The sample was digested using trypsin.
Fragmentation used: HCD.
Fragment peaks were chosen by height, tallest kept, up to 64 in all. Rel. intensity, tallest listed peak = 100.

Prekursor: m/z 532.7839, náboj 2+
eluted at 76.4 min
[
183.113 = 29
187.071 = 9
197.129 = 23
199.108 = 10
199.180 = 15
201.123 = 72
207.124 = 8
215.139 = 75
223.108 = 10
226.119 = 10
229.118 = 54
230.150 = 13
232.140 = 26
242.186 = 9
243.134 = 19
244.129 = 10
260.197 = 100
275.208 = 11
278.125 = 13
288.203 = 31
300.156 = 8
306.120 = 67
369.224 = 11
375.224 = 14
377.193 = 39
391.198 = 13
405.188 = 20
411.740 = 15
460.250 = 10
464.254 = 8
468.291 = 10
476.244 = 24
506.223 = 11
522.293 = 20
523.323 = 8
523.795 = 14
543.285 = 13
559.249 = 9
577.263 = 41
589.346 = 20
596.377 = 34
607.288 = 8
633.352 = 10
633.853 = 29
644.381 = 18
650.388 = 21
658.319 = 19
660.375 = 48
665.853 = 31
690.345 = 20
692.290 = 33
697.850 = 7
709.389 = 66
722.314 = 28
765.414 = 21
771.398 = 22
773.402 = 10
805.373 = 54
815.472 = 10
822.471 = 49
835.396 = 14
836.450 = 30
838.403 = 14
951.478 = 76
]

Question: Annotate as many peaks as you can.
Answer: 201.12 a(2) | 229.12 b(2) | 242.19 y(2)-H2O | 260.20 y(2) | 300.16 b(3) | 375.22 y(3) | 391.20 int DKF | 476.24 y(8)(2+) | 506.22 int DKFD | 522.29 y(4) | 650.39 y(5) | 690.35 b(6) | 765.41 y(6) | 805.37 b(7) | 836.45 y(7) | 951.48 y(8)

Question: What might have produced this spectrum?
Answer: IDADKFDIK - confident, 99%
Probable second peptide in the scan: EVIDM(ox)LDGR (2+), giving 232.14 y(2) | 460.25 y(4) | 607.29 y(5) | 722.31 y(6) | 835.40 y(7)